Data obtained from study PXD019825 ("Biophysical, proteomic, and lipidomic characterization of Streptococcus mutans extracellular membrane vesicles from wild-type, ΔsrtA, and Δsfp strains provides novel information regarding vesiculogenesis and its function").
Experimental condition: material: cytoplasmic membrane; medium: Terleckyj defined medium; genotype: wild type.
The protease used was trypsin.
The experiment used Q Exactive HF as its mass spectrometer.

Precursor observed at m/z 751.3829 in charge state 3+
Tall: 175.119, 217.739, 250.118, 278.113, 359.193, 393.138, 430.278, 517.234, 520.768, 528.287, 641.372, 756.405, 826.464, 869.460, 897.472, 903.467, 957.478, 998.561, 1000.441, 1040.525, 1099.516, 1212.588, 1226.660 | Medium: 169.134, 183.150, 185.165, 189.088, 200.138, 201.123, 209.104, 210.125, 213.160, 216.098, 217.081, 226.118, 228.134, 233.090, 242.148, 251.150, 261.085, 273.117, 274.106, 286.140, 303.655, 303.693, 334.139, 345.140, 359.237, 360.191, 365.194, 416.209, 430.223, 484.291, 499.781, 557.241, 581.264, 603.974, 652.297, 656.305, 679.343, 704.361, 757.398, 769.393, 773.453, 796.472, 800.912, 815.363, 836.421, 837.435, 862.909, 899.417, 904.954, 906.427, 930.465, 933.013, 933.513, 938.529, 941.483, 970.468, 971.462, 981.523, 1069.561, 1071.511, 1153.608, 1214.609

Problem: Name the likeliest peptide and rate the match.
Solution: TDAGVHAYGQVIHFDLPQQR
Assignment confidence: good, 90%

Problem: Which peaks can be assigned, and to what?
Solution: y1 175.12 | y4 528.29 | y5 641.37 | y6 756.41 | y7 903.47 | y8 1040.53 | y8++ 520.77 | y9 1153.61 | y13++ 800.91 | y14++ 836.42 | y15++ 904.95 | b2 217.08 | b4 345.14 | b6 581.26 | b7 652.30 | b8 815.36 | b10 1000.44 | b11 1099.52 | b12 1212.59 | b16++ 862.91 | a2 189.09 | AGV internal 228.13 | AGVH internal 365.19

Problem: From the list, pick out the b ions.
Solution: b2, b4, b6, b7, b8, b10, b11, b12 and b16.

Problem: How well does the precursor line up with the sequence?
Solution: Calculated m/z 751.3784 implies an error of +6.0 ppm.

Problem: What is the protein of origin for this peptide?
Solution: tRNA pseudouridine synthase A (truA, Q8DWH1), residues 52 to 71.

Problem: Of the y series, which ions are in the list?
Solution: y1, y4, y5, y6, y7, y8, y9, y13, y14 and y15.